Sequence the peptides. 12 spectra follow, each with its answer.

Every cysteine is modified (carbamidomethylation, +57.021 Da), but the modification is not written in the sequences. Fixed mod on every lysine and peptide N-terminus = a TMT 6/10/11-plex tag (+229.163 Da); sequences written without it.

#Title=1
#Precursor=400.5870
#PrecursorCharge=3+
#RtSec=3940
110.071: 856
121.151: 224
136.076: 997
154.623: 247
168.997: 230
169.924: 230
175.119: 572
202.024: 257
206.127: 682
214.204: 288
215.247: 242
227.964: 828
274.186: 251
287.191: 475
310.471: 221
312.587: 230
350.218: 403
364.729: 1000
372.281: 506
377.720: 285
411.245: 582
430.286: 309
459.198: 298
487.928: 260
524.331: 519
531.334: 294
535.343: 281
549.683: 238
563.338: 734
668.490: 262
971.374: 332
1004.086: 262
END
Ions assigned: 175.119 [y1 +R], 274.186 [y2 +V], 411.245 [y3 +H], 206.127 [y3^2], 524.331 [y4 +L], 287.191 [b1 +G], 563.338 [b3 +LY], 372.281 [a2], 535.343 [a3], 350.218 [int(LHV)], 110.071 [imm(H)], 136.076 [imm(Y)]
Candidate: GLYLLHVR, high
Protein's organism: Drosophila melanogaster

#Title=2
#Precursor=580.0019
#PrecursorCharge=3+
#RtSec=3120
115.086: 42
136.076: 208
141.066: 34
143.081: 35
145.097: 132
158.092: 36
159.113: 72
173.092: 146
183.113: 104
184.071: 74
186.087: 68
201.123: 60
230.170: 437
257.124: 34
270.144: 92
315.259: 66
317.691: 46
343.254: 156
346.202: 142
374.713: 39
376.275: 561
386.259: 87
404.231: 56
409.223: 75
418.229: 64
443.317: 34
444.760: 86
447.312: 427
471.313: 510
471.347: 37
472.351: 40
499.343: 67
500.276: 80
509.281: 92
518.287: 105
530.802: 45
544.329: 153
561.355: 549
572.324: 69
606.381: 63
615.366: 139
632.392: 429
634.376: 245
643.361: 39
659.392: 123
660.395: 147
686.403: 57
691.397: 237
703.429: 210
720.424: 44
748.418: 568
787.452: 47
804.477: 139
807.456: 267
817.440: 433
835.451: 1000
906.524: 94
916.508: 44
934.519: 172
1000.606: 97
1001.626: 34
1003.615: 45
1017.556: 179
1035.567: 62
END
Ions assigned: 376.275 [y1 +K], 447.312 [y2 +A], 561.355 [y3 +N], 632.392 [y4 +A], 703.429 [y5 +A], 804.477 [y6 +T], 343.254 [b1 +I], 471.313 [b2 +Q], 634.376 [b3 +Y], 691.397 [b4 +G], 748.418 [b5 +G], 835.451 [b6 +S], 934.519 [b7 +V], 1035.567 [b8 +T], 544.329 [y3-NH3], 615.366 [y4-NH3], 686.403 [y5-NH3], 787.452 [y6-NH3], 817.440 [b6-H2O], 916.508 [b7-H2O], 1017.556 [b8-H2O], 315.259 [a1], 443.317 [a2], 606.381 [a3], 720.424 [a5], 807.456 [a6], 906.524 [a7], 115.086 [int(AA-CO)], 143.081 [int(AA)], 145.097 [int(TA-CO)], 158.092 [int(AN-CO)], 173.092 [int(TA)], 183.113 [int(VT-H2O)], 186.087 [int(AN)], 201.123 [int(VT)], 257.124 [int(AAN)], 136.076 [imm(Y)], 230.170 [whole tag]
Candidate: IQYGGSVTAANAK, high
Protein's organism: Drosophila melanogaster

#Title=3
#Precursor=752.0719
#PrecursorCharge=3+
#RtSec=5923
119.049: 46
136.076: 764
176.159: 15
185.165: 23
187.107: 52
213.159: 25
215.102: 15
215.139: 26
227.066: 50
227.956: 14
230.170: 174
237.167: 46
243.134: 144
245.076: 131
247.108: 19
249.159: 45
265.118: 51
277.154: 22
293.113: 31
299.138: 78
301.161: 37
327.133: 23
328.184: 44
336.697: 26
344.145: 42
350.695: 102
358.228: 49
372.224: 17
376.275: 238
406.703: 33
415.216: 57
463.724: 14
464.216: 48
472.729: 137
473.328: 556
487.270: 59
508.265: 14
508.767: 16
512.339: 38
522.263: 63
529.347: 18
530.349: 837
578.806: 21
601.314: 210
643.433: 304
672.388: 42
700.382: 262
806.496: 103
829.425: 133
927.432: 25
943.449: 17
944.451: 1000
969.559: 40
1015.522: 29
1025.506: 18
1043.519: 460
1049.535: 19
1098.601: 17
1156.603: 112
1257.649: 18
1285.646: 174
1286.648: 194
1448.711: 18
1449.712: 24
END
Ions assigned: 376.275 [y1 +K], 473.328 [y2 +P], 237.167 [y2^2], 530.349 [y3 +G], 643.433 [y4 +L], 806.496 [y5 +Y], 969.559 [y6 +Y], 1098.601 [y7 +E], 358.228 [b1 +Q], 487.270 [b2 +E], 601.314 [b3 +N], 700.382 [b4 +V], 829.425 [b5 +E], 944.451 [b6 +D], 1043.519 [b7 +V], 1156.603 [b8 +L], 1285.646 [b9 +E], 1448.711 [b10 +Y], 512.339 [y3-H2O], 927.432 [b6-NH3], 1025.506 [b7-H2O], 672.388 [a4], 1015.522 [a7], 1257.649 [a9], 185.165 [int(VL-CO)], 187.107 [int(DV-CO)], 213.159 [int(VL)], 215.102 [int(DV)], 215.139 [int(LE-CO)], 227.066 [int(ED-H2O)], 243.134 [int(LE)], 245.076 [int(ED)], 249.159 [int(YL-CO)], 265.118 [int(EY-CO)], 277.154 [int(YL)], 293.113 [int(EY)], 299.138 [int(YY-CO)], 327.133 [int(YY)], 328.184 [int(DVL)], 344.145 [int(VED)], 136.076 [imm(Y)], 230.170 [whole tag], 1286.648 [b9 iso1], 1449.712 [b10 iso1]
Candidate: QENVEDVLEYYLGPK, high

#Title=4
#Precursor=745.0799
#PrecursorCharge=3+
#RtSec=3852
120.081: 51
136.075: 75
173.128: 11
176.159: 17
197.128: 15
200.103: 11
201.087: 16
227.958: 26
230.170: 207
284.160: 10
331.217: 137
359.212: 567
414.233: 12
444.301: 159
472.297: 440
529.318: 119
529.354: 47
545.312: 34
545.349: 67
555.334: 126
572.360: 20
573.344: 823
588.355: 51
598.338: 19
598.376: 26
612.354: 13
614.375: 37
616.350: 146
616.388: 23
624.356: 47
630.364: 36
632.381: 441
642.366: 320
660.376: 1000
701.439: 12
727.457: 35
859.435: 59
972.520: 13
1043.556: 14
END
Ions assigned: 414.233 [y4], 545.312 [b3 +SID], 616.350 [b4 +A], 859.435 [b6 +QD], 972.520 [b7 +L], 1043.556 [b8 +A], 200.103 [y2-H2O], 201.087 [y2-NH3], 598.338 [b4-H2O], 588.355 [a4], 136.075 [imm(Y)], 230.170 [whole tag]
Candidate: SIDAQDLAYGAQKPVQA, fairly high
Protein's organism: Drosophila melanogaster

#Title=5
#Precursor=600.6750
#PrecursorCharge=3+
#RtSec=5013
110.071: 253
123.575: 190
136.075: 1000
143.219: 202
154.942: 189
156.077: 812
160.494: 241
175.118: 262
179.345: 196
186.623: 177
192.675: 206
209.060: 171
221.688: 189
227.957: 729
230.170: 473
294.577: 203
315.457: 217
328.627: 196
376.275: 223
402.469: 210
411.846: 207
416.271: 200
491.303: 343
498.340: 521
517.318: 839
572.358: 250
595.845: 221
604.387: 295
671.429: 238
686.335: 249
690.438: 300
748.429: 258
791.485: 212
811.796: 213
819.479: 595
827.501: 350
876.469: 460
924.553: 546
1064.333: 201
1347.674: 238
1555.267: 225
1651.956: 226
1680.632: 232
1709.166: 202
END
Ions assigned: 175.118 [y1 +R], 498.340 [y4 +PLL], 827.501 [y7 +SLE], 924.553 [y8 +P], 416.271 [b2 +SV], 517.318 [b3 +T], 876.469 [b6 +PFD], 230.170 [whole tag]
Candidate: SVTPFDPSLEPLLR, fairly high
Protein's organism: Drosophila melanogaster

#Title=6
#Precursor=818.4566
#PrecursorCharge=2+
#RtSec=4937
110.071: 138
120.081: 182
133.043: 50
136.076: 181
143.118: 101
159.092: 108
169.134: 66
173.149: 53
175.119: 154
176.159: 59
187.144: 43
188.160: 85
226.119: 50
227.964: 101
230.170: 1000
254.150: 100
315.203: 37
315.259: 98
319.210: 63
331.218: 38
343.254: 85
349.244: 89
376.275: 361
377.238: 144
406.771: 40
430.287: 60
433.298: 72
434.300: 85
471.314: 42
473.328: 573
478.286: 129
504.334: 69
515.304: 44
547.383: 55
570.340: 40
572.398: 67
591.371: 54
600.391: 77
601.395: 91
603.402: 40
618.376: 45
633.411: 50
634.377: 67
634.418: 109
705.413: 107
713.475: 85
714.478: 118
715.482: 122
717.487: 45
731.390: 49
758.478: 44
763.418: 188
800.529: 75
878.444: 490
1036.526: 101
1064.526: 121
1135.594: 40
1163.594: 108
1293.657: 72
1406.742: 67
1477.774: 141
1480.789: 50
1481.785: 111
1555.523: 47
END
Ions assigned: 376.275 [y1 +K], 473.328 [y2 +P], 572.398 [y3 +V], 758.478 [y4 +W], 377.238 [b1 +F], 478.286 [b2 +T], 591.371 [b3 +L], 763.418 [b5 +GD], 878.444 [b6 +D], 1064.526 [b7 +W], 1163.594 [b8 +V], 349.244 [a1], 1036.526 [a7], 1135.594 [a8], 120.081 [imm(F)], 159.092 [imm(W)], 230.170 [whole tag]
Candidate: FTLGDDWVPK, fairly high
Protein's organism: Drosophila melanogaster

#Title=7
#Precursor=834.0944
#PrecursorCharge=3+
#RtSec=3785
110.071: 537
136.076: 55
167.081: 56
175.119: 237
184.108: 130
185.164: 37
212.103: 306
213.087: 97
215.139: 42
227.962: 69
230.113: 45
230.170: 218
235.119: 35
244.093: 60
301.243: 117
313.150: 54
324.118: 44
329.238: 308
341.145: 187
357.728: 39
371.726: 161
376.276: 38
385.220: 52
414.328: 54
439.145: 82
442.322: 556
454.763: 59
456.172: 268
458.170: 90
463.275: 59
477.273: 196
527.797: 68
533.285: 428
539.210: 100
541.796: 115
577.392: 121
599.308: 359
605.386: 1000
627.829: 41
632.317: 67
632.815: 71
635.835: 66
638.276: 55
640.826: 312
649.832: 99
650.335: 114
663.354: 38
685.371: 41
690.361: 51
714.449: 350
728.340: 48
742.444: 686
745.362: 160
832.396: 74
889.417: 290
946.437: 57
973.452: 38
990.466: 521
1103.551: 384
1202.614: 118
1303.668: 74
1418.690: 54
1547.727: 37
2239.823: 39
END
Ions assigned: 175.119 [y1 +R], 533.285 [y4 +MNI], 745.362 [y6 +PD], 832.396 [y7 +S], 889.417 [y8 +G], 990.466 [y9 +T], 1103.551 [y10 +I], 1202.614 [y11 +V], 1303.668 [y12 +T], 1418.690 [y13 +D], 1547.727 [y14 +E], 329.238 [b1 +V], 442.322 [b2 +I], 605.386 [b3 +Y], 742.444 [b4 +H], 371.726 [b4^2], 477.273 [b6^2 +PN], 541.796 [b7^2 +E], 599.308 [b8^2 +D], 649.832 [b9^2 +T], 385.220 [y3-NH3], 728.340 [y6-NH3], 640.826 [b9-H2O^2], 690.361 [b10-H2O^2], 301.243 [a1], 414.328 [a2], 577.392 [a3], 714.449 [a4], 184.108 [int(PN-CO)], 212.103 [int(PN)], 213.087 [int(PD)], 215.139 [int(IT)], 235.119 [int(HP)], 244.093 [int(NE)], 341.145 [int(PNE)], 456.172 [int(PNED)], 458.170 [int(PDMN)], 110.071 [imm(H)], 136.076 [imm(Y)], 230.170 [whole tag], 650.335 [b9^2 iso1]
Candidate: VIYHPNEDTVITGSPDMNIR, high
Protein's organism: Drosophila melanogaster

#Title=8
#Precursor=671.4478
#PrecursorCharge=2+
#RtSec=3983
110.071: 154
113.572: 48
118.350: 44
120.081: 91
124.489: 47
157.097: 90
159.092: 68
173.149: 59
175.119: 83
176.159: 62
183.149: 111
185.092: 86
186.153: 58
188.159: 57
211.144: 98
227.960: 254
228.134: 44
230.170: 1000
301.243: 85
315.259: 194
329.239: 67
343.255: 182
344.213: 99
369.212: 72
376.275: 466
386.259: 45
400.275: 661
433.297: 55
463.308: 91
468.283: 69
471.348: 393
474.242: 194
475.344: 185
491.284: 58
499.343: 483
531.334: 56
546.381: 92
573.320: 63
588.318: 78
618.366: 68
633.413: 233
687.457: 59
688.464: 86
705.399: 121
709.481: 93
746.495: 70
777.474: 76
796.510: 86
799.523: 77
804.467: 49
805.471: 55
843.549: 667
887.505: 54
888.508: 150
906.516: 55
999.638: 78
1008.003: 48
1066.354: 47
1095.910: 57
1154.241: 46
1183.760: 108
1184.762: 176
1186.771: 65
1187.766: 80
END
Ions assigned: 376.275 [y1 +K], 475.344 [y2 +V], 546.381 [y3 +A], 633.413 [y4 +S], 746.495 [y5 +I], 843.549 [y6 +P], 999.638 [y8 +GV], 343.255 [b1 +L], 400.275 [b2 +G], 499.343 [b3 +V], 709.481 [b5 +PI], 796.510 [b6 +S], 315.259 [a1], 471.348 [a3], 157.097 [int(GV)], 183.149 [int(PI-CO)], 211.144 [int(PI)], 369.212 [int(PISA)], 468.283 [int(PISAV)], 230.170 [whole tag]
Candidate: LGVPISAVK, high
Protein's organism: Drosophila melanogaster

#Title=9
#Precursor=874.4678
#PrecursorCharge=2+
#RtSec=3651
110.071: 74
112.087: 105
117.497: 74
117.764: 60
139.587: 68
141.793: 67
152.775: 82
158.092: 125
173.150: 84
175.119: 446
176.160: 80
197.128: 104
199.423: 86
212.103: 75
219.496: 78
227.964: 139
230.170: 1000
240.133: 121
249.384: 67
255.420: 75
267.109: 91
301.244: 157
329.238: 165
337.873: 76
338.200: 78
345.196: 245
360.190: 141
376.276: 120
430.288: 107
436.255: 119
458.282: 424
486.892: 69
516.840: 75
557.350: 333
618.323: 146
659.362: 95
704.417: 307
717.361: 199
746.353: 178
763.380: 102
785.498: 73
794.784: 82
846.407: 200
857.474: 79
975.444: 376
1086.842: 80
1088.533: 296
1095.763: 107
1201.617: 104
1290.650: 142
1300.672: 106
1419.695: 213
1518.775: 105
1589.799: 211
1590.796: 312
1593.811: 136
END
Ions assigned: 175.119 [y1 +R], 1290.650 [y12], 1419.695 [y13 +E], 329.238 [b1 +V], 458.282 [b2 +E], 717.361 [b5 +GSD], 846.407 [b6 +E], 975.444 [b7 +E], 1088.533 [b8 +I], 1201.617 [b9 +I], 1300.672 [b10 +V], 158.092 [y1-NH3], 360.190 [y3-NH3], 301.244 [a1], 430.288 [a2], 112.087 [imm(R-NH3)], 230.170 [whole tag]
Candidate: VEGSDEEIIVATTR, high

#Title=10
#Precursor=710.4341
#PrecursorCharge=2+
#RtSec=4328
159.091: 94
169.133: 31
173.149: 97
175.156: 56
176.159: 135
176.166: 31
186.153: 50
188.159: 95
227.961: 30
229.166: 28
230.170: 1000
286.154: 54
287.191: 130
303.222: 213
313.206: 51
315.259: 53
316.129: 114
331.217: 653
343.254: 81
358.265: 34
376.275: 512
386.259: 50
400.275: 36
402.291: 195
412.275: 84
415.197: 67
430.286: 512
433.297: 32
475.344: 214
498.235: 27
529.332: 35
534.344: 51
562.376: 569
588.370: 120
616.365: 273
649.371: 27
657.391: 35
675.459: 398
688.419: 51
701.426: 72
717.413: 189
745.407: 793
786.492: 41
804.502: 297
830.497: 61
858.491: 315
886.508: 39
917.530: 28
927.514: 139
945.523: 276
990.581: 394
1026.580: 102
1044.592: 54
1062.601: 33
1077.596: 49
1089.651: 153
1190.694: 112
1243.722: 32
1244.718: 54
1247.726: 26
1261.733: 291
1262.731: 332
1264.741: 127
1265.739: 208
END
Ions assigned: 376.275 [y1 +K], 475.344 [y2 +V], 562.376 [y3 +S], 675.459 [y4 +I], 804.502 [y5 +E], 990.581 [y6 +W], 1089.651 [y7 +V], 331.217 [b1 +T], 430.286 [b2 +V], 616.365 [b3 +W], 745.407 [b4 +E], 858.491 [b5 +I], 945.523 [b6 +S], 1044.592 [b7 +V], 358.265 [y1-H2O], 786.492 [y5-H2O], 412.275 [b2-H2O], 927.514 [b6-H2O], 1026.580 [b7-H2O], 303.222 [a1], 402.291 [a2], 588.370 [a3], 717.413 [a4], 830.497 [a5], 917.530 [a6], 701.426 [precursor-H2O^2], 286.154 [int(VW)], 316.129 [int(WE)], 415.197 [int(VWE)], 159.091 [imm(W)], 230.170 [whole tag]
Candidate: TVWEISVK, high
Protein's organism: Drosophila melanogaster

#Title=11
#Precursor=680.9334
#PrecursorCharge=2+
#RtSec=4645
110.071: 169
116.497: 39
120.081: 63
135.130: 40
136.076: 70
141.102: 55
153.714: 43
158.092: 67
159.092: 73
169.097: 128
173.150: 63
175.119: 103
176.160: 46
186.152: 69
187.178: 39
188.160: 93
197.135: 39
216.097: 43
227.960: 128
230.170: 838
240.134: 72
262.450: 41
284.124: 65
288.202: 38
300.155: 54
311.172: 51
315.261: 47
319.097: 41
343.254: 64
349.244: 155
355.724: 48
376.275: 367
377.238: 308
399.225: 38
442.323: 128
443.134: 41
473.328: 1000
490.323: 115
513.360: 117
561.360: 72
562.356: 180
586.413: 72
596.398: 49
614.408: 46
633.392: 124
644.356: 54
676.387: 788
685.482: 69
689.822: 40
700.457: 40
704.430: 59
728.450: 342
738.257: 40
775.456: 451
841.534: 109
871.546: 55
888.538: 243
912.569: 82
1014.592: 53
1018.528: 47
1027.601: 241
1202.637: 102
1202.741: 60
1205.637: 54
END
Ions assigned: 376.275 [y1 +K], 473.328 [y2 +P], 586.413 [y3 +I], 685.482 [y4 +V], 871.546 [y6 +AD], 377.238 [b1 +F], 490.323 [b2 +I], 561.360 [b3 +A], 676.387 [b4 +D], 775.456 [b5 +V], 888.538 [b6 +I], 349.244 [a1], 300.155 [int(IAD)], 399.225 [int(IADV)], 120.081 [imm(F)], 230.170 [whole tag]
Candidate: FIADVIPK, high

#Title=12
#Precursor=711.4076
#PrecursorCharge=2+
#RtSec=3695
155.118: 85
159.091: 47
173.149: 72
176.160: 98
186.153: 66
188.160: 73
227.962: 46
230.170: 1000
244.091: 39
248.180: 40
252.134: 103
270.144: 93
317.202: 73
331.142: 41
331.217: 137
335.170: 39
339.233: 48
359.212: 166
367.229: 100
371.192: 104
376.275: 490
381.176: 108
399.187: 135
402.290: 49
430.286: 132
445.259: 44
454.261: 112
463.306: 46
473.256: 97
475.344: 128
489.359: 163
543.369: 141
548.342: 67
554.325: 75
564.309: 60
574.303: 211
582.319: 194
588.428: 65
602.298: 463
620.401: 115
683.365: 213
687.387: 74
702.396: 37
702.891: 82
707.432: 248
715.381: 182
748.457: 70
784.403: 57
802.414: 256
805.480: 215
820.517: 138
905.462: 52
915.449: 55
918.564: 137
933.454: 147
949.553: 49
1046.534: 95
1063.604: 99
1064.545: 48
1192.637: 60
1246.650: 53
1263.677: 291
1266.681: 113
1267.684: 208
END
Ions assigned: 376.275 [y1 +K], 489.359 [y2 +L], 620.401 [y3 +M], 707.432 [y4 +S], 820.517 [y5 +I], 949.553 [y6 +E], 1063.604 [y7 +N], 359.212 [b1 +E], 473.256 [b2 +N], 602.298 [b3 +E], 715.381 [b4 +I], 802.414 [b5 +S], 933.454 [b6 +M], 1046.534 [b7 +L], 784.403 [b5-H2O], 915.449 [b6-H2O], 331.217 [a1], 445.259 [a2], 574.303 [a3], 687.387 [a4], 905.462 [a6], 702.396 [precursor-H2O^2], 702.891 [precursor-NH3^2], 230.170 [whole tag]
Candidate: ENEISMLK, high
Protein's organism: Drosophila melanogaster

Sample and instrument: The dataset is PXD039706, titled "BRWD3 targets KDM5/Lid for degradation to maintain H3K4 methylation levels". Sample origin: Drosophila melanogaster. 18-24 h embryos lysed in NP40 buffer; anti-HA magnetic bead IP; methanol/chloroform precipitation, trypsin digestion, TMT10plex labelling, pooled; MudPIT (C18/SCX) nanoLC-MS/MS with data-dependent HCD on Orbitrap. Conditions of this sample: material: embryos; time: 18-24 h after egg laying; extract: anti-HA immunoprecipitation; mixed conditions: BRWD3-HA IP and Oregon-R control IP, 3 replicates each. Protein digestion was performed with trypsin. Mass spectrometer: Orbitrap Fusion. Fragmentation method: HCD.